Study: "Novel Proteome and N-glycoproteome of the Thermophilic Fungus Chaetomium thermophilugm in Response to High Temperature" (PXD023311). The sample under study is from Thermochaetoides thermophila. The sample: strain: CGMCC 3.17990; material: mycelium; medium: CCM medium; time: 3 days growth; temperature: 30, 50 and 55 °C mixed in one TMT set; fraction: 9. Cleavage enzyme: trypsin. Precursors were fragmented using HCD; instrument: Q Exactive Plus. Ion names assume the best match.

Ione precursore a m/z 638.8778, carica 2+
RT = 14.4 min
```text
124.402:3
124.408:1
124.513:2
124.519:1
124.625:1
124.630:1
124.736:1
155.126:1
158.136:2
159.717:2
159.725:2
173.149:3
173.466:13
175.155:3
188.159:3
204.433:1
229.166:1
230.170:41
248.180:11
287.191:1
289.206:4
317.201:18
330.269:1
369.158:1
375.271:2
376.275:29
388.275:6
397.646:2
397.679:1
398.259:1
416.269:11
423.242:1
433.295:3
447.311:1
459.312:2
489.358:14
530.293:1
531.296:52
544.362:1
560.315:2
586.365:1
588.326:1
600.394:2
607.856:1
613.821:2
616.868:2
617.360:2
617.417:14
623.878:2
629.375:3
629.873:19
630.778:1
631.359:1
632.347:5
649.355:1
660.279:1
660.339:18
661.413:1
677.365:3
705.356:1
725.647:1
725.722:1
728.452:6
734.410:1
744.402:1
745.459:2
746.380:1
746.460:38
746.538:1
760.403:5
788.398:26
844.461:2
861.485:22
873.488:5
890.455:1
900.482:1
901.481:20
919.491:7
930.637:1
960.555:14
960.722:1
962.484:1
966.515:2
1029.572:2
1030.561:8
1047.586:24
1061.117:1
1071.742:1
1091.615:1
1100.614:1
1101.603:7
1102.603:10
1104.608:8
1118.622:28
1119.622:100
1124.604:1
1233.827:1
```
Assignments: y1 376.275 | y2 489.358 | y3 617.417 | y4 746.460 | y5 861.485 | y6 960.555 | b1 317.201 | b2 416.269 | b3 531.296 | b4 660.339 | b5 788.398 | b6 901.481 | y3-NH3 600.394 | y4-H2O 728.452 | y5-NH3 844.461 | b2-H2O 398.259 | a1 289.206 | a2 388.275 | a4 632.347 | a5 760.403 | a6 873.488 | parent-H2O++ 629.873 | whole tag 230.170
Best match: (tmt)-SVDEQLK(tmt), probability 0.99
Mods: a TMT 6/10/11-plex tag on the N-terminus and a TMT 6/10/11-plex tag on K7
Chemical formula: C50[13C]8H99N11[15N]2O18
Matched intensity: 55%
Cleavages seen: 6 of 6
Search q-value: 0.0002
Protein: Putative oxysterol binding protein (CTHT_0051110, G0SDA8)
Protein's organism: Chaetomium thermophilum
Order not shown by the fragments: none